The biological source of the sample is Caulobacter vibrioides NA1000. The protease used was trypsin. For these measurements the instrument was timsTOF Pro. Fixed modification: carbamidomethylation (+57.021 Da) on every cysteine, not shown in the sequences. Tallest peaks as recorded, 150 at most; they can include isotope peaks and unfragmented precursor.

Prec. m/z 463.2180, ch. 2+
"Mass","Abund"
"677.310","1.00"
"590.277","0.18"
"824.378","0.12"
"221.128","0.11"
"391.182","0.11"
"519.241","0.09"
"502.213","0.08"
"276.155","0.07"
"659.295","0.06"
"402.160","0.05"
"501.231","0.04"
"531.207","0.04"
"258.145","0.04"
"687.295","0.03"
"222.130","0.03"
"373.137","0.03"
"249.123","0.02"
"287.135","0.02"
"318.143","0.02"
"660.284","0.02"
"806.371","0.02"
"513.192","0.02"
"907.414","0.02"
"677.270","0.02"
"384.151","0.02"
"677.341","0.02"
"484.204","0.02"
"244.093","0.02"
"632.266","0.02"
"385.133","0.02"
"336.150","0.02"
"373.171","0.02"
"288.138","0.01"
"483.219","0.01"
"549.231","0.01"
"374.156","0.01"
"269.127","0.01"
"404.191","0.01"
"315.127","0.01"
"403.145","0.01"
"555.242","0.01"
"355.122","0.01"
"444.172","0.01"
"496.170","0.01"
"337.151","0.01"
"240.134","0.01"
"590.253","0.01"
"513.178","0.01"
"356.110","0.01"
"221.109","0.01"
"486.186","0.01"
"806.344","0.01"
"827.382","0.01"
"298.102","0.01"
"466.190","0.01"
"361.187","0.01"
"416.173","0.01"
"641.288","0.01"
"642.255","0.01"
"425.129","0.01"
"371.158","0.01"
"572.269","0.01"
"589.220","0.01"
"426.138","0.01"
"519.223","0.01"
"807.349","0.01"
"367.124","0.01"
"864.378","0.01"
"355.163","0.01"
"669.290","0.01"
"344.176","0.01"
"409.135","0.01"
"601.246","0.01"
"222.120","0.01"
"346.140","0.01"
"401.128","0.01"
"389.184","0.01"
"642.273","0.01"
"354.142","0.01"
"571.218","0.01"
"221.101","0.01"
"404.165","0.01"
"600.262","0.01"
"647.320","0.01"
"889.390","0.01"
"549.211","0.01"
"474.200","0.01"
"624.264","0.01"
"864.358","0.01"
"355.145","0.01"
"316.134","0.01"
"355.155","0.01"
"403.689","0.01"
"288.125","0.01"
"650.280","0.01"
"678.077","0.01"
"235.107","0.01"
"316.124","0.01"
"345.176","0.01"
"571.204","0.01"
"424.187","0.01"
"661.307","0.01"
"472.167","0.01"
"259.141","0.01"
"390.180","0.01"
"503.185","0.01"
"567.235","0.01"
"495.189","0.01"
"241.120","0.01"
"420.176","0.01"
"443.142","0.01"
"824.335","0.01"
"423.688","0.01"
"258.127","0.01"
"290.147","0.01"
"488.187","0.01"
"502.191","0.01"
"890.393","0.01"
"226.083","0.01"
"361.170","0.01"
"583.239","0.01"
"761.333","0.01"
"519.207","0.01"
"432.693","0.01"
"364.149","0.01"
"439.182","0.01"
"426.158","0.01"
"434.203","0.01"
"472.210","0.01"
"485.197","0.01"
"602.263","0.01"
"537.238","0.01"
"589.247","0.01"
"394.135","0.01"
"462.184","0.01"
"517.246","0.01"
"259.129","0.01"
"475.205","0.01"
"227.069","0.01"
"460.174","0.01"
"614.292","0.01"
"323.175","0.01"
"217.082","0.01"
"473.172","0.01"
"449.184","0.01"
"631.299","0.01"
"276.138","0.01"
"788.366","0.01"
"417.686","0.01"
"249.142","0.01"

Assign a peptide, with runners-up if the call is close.
TFSAQDEK
Probability correct: 99%

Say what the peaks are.
y2 (276.155) | y3 (391.182) | y4 (519.241) | y5 (590.277) | y6 (677.310) | y7 (824.378) | b2 (249.123) | b6 (650.280) | y2-H2O (258.145) | y3-H2O (373.171) | y3-NH3 (374.156) | y4-H2O (501.231) | y4-NH3 (502.213) | y5-H2O (572.269) | y6-H2O (659.295) | y6-NH3 (660.284) | y7-H2O (806.371) | y7-H2O++ (403.689) | b3-H2O (318.143) | b4-H2O (389.184) | b6-H2O (632.266) | a2 (221.128) | FS internal (235.107) | QD internal (244.093) | SAQ-H2O internal (269.127) | SAQ internal (287.135) | AQD internal (315.127) | QDE-H2O internal (355.122) | QDE internal (373.137) | SAQD internal (402.160) | FSAQ internal (434.203) | AQDE internal (444.172) | a2 iso1 (222.130) | AQD internal iso1 (316.134)